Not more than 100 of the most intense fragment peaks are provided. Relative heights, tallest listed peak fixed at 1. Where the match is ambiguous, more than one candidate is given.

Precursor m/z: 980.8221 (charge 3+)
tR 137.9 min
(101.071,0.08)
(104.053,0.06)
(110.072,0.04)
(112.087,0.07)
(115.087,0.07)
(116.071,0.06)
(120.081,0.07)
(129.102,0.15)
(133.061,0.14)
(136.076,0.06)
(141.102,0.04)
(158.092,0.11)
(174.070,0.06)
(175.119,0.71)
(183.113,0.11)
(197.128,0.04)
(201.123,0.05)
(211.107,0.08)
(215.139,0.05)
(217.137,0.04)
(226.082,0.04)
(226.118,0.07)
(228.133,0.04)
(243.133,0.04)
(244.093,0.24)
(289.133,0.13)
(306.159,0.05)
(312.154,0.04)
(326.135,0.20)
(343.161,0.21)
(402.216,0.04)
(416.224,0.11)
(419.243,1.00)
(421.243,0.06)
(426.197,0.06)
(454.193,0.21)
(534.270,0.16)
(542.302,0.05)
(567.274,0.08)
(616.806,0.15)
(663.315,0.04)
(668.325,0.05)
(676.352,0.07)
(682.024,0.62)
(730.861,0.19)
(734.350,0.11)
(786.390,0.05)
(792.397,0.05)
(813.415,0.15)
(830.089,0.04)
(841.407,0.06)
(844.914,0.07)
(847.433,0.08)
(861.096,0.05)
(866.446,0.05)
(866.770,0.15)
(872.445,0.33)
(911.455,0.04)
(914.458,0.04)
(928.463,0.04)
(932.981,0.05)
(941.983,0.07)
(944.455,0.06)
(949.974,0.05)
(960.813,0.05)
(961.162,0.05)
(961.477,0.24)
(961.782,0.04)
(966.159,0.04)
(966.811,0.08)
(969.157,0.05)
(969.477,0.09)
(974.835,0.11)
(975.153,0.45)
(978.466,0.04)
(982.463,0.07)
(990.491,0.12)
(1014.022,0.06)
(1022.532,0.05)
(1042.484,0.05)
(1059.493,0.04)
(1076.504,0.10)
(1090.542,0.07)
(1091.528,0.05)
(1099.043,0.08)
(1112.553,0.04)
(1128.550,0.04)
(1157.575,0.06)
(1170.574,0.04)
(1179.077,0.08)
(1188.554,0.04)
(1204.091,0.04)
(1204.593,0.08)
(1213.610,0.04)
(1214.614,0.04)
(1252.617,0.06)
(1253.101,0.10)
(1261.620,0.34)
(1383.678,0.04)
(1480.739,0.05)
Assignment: (pyro)-QVDQLTNDKARVEVERDNLAEDIMR
Probability correct: 99%
Modified residues: cyclisation to pyroglutamate on the N-terminus | Formula: C121H202N38O45S | Share of listed intensity explained: 62% | From protein: Vimentin (VIM, P08670) | Species: Homo sapiens | Order taken from the database: Q1-V2, N7-D8, K9-R11, V14-E15
Peak identities:
- 419.24: y3
- 175.12: y1
- 975.15: p-NH3+++
- 872.45: y22+++
- 244.09: int. DQ
- 961.48: y8
- 454.19: b4
- 343.16: int. VDQ
- 326.14: b3
- 730.86: y12++
- 534.27: y4
- 616.81: y10++
- 289.13: y2-NH3
- 990.49: b17++
- 158.09: y1-NH3
- 183.11: a2
- 734.35: y6
- 1076.50: y9
- 1253.10: b22-NH3++
- 211.11: b2
- 101.07: imm Q
- 847.43: y7
- 1204.59: b21++ iso1
- 1179.08: y20-NH3++
- 567.27: b5
- 844.91: y14++
- 676.35: b12++
- 112.09: imm R-NH3
- 1014.02: y17-NH3++
- 944.46: y8-NH3
- 426.20: a4
- 1252.62: b11
- 104.05: imm M
- 932.98: b16++
- 306.16: y2
- 1480.74: b13
- 1022.53: y17++
- 949.97: y16-NH3++
- 668.33: b6
- 215.14: int. LT
- 663.32: y5
- 228.13: int. NL
- 1204.09: b21++
- 1383.68: b24++
- 197.13: int. LT-H2O
- 1128.55: y19-NH3++
- 914.46: y15-NH3++
- 402.22: y3-NH3

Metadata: Biological source: Homo sapiens. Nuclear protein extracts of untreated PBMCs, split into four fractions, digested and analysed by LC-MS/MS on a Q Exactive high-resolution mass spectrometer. The sample: material: peripheral blood mononuclear cells; treatment: untreated control; extract: nuclear proteins; method: Q Exactive LC-MS/MS. The digestion used trypsin. Peptides were fragmented with HCD.